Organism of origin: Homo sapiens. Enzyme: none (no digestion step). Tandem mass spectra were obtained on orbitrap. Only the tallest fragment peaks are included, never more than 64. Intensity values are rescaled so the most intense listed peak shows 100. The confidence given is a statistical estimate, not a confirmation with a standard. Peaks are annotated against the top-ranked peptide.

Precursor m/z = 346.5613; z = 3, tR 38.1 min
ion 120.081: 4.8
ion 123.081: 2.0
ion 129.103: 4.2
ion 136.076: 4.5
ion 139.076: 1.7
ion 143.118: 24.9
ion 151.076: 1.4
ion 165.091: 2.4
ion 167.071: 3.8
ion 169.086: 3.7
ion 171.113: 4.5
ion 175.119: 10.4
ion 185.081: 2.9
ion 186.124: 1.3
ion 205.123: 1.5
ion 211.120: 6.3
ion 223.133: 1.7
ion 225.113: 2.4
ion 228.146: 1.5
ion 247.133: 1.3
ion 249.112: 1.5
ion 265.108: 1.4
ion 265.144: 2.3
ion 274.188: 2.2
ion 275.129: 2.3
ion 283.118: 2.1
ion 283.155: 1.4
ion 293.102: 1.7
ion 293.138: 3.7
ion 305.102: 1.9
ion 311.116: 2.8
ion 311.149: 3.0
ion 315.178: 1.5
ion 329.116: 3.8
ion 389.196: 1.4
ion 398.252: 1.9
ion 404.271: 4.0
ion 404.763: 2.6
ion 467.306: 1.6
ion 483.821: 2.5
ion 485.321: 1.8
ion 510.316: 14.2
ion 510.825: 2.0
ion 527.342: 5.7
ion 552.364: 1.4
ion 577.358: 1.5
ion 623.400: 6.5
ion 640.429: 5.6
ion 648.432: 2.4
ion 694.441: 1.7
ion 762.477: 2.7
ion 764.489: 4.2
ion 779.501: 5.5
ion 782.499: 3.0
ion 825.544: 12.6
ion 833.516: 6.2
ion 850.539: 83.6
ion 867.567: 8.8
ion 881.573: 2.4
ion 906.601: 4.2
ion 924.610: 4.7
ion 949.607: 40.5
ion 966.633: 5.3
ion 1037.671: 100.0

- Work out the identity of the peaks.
  175.12 y(1) +R, 274.19 y(2) +V, 527.34 y(4) +PR, 640.43 y(5) +I, 867.57 y(7) +AR, 966.63 y(8) +V, 483.82 y(8)++, 171.11 b(2) +AV, 398.25 b(4) +AR, 764.49 b(7) +IPR, 510.32 y(4)-NH3, 623.40 y(5)-NH3, 779.50 y(6)-NH3, 850.54 y(7)-NH3, 949.61 y(8)-NH3, 143.12 a(2), 1037.67 prec, 228.15 int(AR)

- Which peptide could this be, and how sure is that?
  * AVARIPRVR, 99%

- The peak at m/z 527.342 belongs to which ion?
  m/z 527.342 = y(4); the last 4 residues (PRVR), charge 1+.

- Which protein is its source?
  Large ribosomal subunit protein uL4 (RPL4, P36578), residues 72 to 80.

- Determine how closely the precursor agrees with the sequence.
  Calc. m/z 346.5612, error +0.3 ppm.

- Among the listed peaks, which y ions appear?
  y1, y2, y4, y5, y7 and y8.